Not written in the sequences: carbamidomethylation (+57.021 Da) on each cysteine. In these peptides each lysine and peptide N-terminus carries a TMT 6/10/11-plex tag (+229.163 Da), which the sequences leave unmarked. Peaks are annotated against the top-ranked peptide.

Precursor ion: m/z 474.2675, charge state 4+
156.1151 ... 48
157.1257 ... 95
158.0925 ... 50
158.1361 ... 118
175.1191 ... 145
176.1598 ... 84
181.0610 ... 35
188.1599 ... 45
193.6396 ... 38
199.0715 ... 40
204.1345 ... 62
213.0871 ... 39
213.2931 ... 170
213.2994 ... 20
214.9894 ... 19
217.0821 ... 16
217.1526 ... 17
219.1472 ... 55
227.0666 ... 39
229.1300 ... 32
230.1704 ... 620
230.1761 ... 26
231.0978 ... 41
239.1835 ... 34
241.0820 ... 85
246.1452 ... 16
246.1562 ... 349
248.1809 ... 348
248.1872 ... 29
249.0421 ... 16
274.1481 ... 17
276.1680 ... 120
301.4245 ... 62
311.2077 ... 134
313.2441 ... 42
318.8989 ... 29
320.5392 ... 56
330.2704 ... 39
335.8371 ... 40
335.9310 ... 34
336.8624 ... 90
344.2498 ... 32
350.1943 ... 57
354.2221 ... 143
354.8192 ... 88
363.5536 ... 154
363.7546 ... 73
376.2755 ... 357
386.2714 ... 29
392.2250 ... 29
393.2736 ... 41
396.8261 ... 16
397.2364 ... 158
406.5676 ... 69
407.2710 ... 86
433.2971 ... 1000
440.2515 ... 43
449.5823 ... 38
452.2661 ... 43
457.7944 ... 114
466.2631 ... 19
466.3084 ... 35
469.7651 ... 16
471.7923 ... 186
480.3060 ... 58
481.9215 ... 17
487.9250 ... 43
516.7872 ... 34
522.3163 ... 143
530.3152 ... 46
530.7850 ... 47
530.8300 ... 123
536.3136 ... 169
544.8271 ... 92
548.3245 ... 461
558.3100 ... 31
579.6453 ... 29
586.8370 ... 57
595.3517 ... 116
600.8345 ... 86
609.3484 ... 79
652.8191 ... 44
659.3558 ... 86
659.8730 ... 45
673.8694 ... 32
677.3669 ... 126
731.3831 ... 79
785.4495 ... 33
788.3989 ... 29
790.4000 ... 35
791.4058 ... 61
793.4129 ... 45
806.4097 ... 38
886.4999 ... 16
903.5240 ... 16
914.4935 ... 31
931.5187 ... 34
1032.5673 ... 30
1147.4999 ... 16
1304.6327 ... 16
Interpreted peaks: 193.6396 is b1++ | 199.0715 is int(SE-H2O) | 217.0821 is int(SE) | 217.1526 is y2++ | 230.1704 is tag ion | 320.5392 is b4+++ | 363.5536 is b5+++ | 363.7546 is b2-NH3++ | 376.2755 is y1 | 386.2714 is b1 | 406.5676 is b6+++ | 407.2710 is b3-NH3++ | 433.2971 is y2 | 449.5823 is b7+++ | 469.7651 is precursor-H2O++++ | 471.7923 is b4-NH3++ | 480.3060 is b4++ | 487.9250 is b8+++ | 530.3152 is y3-H2O | 536.3136 is b5-NH3++ | 544.8271 is b5++ | 548.3245 is y3 | 600.8345 is b6-NH3++ | 609.3484 is b6++ | 659.3558 is y4-H2O | 673.8694 is b7++ | 677.3669 is y4 | 731.3831 is b8++ | 788.3989 is y5-H2O | 806.4097 is y5
First choice: RKSEEEEDGK, confident, 99%
Mods: only the fixed ones
Bond coverage: 7 of 9
From protein: DNA topoisomerase 1 (Top1, Q04750)
Protein's organism: Mus musculus

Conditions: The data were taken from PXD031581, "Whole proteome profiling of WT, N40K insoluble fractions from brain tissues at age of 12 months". Sample organism: Mus musculus. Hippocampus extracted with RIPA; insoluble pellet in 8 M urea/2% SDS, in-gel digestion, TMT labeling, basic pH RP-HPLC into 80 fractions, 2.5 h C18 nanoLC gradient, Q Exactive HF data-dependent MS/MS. The sample: run type: fraction series; material: hippocampus; time: 12 months of age; extract: RIPA-insoluble fraction (8 M urea, 2% SDS); tmt mix: wild type and N40K transgenic; fraction: 32. Proteolysis was carried out with trypsin. For these measurements the instrument was Q Exactive HF and fragmentation was done by HCD.